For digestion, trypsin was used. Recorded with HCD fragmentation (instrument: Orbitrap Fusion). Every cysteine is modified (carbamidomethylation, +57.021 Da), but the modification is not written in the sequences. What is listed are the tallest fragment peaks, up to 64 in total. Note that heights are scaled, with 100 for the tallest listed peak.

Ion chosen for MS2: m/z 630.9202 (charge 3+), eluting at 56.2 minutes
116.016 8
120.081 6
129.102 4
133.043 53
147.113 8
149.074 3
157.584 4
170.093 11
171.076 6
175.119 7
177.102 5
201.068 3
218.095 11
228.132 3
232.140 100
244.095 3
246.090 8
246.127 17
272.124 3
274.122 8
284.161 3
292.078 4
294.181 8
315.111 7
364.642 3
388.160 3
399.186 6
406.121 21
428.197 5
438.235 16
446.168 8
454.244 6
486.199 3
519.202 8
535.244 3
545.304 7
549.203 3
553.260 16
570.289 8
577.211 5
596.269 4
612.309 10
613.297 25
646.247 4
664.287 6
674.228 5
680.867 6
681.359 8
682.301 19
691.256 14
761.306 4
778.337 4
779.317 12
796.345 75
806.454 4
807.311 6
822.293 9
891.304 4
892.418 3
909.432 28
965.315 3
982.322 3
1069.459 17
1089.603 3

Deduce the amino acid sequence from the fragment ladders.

The 3+ precursor at m/z 630.9202 corresponds to a neutral mass of 1889.739 Da.

y series, C-terminal residue first, counted from water plus a proton (19.018):
y1 147.113: +128.095 = K
y2 294.181: +147.068 = F
y4 438.235: +144.054 = a gap that may be G + S (this step gives no order)
y5 553.260: +115.025 = D
y6 682.301: +129.041 = E
y7 796.345: +114.044 = N
y8 909.432: +113.087 = L/I
y9 1069.459: +160.027 = C(+57.02)
Interval from the last y ion to the full peptide (MH+): 821.29 = a gap, not read here

b series, read from the N-terminus, starting from a proton (1.007):
b2 246.090: +245.083 = a gap that may be M + N (this step gives no order)
b3 406.121: +160.031 = C(+57.02)
b4 519.202: +113.081 = L/I
b6 691.256: +172.054 = a gap that may be D + G (this step gives no order)
b7 822.293: +131.037 = M
b8 982.322: +160.029 = C(+57.02)

From these steps alone: [gap 245.083]CL[gap 172.054]MCLNED[gap 144.054]FK. Mass does not tell L from I, so L stands for either.

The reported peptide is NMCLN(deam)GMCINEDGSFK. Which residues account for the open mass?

- NM: calculated 245.083, observed 245.083
- N(deam)G: calculated 172.048, observed 172.054
- GS: calculated 144.053, observed 144.054
Total: 1889.742 Da calculated, 1889.739 Da from the precursor.

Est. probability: 95%
Matched peaks: [(120.081, "imm. F"), (129.102, "y1-H2O"), (133.043, "imm. C(cam)"), (147.113, "y1"), (218.095, "a2"), (228.132, "internal IN"), (244.095, "internal NE"), (246.090, "b2"), (246.127, "internal CL-CO"), (274.122, "internal CL"), (292.078, "internal MC"), (294.181, "y2"), (406.121, "b3"), (438.235, "y4"), (446.168, "internal CLN(deam)G"), (519.202, "b4"), (553.260, "y5"), (664.287, "y6-H2O"), (674.228, "b6-NH3"), (682.301, "y6"), (691.256, "b6"), (778.337, "y7-H2O"), (779.317, "y7-NH3"), (796.345, "y7"), (822.293, "b7"), (909.432, "y8"), (982.322, "b8"), (1069.459, "y9")]